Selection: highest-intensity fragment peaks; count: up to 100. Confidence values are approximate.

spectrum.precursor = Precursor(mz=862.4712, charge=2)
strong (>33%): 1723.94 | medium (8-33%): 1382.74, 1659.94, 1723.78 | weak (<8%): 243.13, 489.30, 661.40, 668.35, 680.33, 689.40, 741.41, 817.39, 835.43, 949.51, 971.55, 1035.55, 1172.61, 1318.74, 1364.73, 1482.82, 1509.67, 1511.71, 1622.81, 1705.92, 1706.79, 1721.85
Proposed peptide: IEVPLHSLM[+15.9949]AQTQLK
Match confidence: 0.90
Modifications: oxidation on M9
Chemical formula: C76H130N20O23S
Calculated mass: 1722.9338 Da
Precursor error: -3.5 ppm
Bonds covered: 6 of 14
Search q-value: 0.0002
Protein: Heat shock protein 105 kDa (Hsph1, Q61699)
Stretches of unproven order: I1-E2, P4-L5, S7-L8, M9-Q11, T12-K15
Assignments: 489.30 is y4 | 835.43 is y7 | 1035.55 is y9 | 1172.61 is y10 | 1382.74 is y12 | 741.41 is y13++ | 243.13 is b2 | 689.40 is b6 | 971.55 is y9-CH4SO | 1318.74 is y12-CH4SO | 1364.73 is y12-H2O | 661.40 is a6 | 1723.94 is parent

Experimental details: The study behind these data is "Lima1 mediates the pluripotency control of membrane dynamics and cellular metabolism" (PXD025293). Source species: Mus musculus. Recorded for this sample: treatment: proximity-dependent biotinylation of Lima1 interactors; extract: anti-biotin antibody enrichment of biotinylated peptides. Cleavage enzyme: trypsin. Data were collected on timsTOF Pro. Peaks come from MaxQuant's processed lists, in which most multiply charged fragments are given as 1+.